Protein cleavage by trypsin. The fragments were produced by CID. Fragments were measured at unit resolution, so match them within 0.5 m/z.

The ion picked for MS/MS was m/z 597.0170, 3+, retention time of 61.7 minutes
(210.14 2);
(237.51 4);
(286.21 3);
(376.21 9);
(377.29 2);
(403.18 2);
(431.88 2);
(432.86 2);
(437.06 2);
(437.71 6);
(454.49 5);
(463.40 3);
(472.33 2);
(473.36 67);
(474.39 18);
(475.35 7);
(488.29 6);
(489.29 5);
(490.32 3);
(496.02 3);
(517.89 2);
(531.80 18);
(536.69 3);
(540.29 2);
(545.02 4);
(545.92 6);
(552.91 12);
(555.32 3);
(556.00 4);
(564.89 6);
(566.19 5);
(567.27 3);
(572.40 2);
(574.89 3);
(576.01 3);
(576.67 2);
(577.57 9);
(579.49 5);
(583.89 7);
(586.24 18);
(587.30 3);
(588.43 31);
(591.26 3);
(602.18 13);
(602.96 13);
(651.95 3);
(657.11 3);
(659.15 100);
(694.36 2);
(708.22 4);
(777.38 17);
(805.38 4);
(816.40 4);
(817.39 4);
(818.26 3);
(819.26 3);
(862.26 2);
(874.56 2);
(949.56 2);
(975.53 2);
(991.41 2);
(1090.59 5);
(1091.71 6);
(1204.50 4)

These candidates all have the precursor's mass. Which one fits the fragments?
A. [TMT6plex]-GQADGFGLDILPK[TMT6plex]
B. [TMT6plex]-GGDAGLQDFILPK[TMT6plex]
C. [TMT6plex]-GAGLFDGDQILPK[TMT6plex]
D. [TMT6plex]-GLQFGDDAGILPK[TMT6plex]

Option A, [TMT6plex]-GQADGFGLDILPK[TMT6plex]. Compare the matched b and y ions: 10 for A, 8 for B, 5 for C and 5 for D.

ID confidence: very likely
Labelled peaks:
* 376.21 = y1
* 473.36 = y2
* 805.38 = b6
* 975.53 = b8
* 488.29 = b8++
* 1090.59 = b9
* 545.92 = b9++
* 602.18 = b10++
* 659.15 = b11++
* 777.38 = a6
* 377.29 = y1 iso1
* 474.39 = y2 iso1